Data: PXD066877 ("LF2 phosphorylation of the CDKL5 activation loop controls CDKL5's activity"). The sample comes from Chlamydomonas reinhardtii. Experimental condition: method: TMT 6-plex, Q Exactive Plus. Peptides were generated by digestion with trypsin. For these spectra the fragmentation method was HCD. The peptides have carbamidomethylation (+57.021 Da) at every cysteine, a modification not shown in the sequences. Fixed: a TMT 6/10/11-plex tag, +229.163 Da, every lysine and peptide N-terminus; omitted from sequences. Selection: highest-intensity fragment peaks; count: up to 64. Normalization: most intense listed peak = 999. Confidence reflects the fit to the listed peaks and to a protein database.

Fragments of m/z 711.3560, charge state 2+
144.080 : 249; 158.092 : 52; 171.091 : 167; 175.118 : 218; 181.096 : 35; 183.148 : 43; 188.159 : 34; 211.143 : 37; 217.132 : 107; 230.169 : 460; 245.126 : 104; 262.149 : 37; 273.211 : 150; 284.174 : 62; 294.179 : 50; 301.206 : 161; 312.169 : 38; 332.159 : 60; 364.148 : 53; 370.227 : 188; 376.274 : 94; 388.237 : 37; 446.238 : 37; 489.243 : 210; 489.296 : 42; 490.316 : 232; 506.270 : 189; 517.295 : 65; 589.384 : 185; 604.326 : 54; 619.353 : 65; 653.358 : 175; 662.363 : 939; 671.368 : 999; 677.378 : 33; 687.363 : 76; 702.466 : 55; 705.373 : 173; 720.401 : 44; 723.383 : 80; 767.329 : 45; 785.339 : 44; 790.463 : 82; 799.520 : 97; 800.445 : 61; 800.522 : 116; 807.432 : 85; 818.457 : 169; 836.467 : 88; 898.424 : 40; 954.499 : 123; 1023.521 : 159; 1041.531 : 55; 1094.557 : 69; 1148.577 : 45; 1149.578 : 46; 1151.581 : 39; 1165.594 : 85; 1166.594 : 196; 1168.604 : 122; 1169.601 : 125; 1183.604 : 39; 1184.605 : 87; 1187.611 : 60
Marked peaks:
  175.118 y1
  262.149 y2
  506.270 y4
  619.353 y5
  720.401 y6
  807.432 y7
  954.499 y8
  301.206 b1
  158.092 y1-NH3
  245.126 y2-NH3
  489.243 y4-NH3
  1023.521 y9-H3PO4
  370.227 b2-H3PO4
  517.295 b3-H3PO4
  604.326 b4-H3PO4
  705.373 b5-H3PO4
  785.339 b5-H2O
  818.457 b6-H3PO4
  898.424 b6-H2O
  273.211 a1
  662.363 precursor-H3PO4 2+
  183.148 int LP-CO
  211.143 int LP
  332.159 int PFS
  230.169 cleaved tag
Shortlist: {"AS(ph)FSTLPFSR": "99%"}
PTMs: phosphorylation on S2; Formula: C59[13C]4H98N14[15N]O20P; Error: +1.4 ppm; Intensity explained: 47%; Backbone bonds with an ion: 8 of 9; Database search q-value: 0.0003; Taxon: Chlamydomonas reinhardtii; Measured neutral mass: 1420.697 Da